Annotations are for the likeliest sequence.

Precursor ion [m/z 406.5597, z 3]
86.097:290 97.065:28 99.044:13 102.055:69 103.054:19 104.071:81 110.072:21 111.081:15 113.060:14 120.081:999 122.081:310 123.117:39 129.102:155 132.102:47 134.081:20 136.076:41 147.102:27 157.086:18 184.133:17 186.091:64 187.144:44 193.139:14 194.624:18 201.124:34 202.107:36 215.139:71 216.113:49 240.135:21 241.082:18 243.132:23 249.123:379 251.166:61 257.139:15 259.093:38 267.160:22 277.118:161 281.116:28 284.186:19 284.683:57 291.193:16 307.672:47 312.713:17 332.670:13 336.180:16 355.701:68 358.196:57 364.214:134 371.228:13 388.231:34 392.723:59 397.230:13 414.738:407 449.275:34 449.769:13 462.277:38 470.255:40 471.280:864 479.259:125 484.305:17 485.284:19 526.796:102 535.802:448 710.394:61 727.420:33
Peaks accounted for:
120.08,Imm-F
471.28,y8++
535.80,y9++
414.74,y7++
249.12,a2
86.10,Imm-L/I
277.12,b2
364.21,y6++
526.80,y9-H2O++
215.14,int(IT)
102.06,Imm-E
355.70,y6-NH3++
251.17,y4++
710.39,y6-NH3
132.10,y1
187.14,int(IT-CO)
462.28,y8-H2O++
727.42,y6
243.13,int(EI)
Putative peptide: FEITPEGRRI
Confidence in the match: confident
Calculated monoisotopic mass: 1216.6564 Da
Mass error: +0.7 ppm
Matched intensity: 71%
Bond coverage: 6 of 9
Protein: U6 snRNA-associated Sm-like protein LSm5 (LSM5, Q9Y4Y9)
Protein positions: 57-66
Order taken from the database: P5-E6, G7-R9

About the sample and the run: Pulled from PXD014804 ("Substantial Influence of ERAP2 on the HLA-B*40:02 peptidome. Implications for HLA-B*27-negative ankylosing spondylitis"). Sample: Homo sapiens. Recorded for this sample: strain: HMy2.C1R transfected with HLA-B*40:02; material: B lymphoblastoid cells; extract: HLA class I-bound peptides (W6/32 immunoaffinity, acid elution). Sample preparation did not include digestion with a protease. Instrument and fragmentation method: Q Exactive, HCD.